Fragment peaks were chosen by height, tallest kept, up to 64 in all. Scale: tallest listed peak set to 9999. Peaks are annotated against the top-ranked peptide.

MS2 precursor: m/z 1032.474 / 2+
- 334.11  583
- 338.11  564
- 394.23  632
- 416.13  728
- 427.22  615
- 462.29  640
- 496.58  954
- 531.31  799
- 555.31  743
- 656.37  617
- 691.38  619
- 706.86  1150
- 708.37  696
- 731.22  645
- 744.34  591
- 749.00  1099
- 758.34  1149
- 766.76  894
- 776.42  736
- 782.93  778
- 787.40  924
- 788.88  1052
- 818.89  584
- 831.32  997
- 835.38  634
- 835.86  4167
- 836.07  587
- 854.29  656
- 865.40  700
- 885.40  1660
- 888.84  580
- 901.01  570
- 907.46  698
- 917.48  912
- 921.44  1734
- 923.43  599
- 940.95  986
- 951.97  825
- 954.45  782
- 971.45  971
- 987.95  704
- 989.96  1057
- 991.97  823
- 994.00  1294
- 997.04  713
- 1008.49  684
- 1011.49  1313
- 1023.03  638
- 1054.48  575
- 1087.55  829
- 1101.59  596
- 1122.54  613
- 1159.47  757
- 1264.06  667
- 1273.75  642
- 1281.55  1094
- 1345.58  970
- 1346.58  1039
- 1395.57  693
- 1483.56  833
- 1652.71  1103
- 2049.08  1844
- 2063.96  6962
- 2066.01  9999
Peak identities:
708.37 → y6
1345.58 → y12
835.86 → y15^2+ +PDI
885.40 → y16^2+ +V
921.44 → b8
1008.49 → b9 +S
1652.71 → y15-18
1346.58 → y12 isotope
Match: FFVPDISN(+0.98)SNSM(+15.99)IDAFSR 70%; or none of these 30%
Precursor neutral mass: 2062.933 Da

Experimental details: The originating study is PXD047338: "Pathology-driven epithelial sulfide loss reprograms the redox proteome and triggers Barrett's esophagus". The specimen is from Homo sapiens. Recorded for this sample: material: esophageal biopsy. Digestion protease: trypsin. Note that the instrument was timsTOF Pro 2.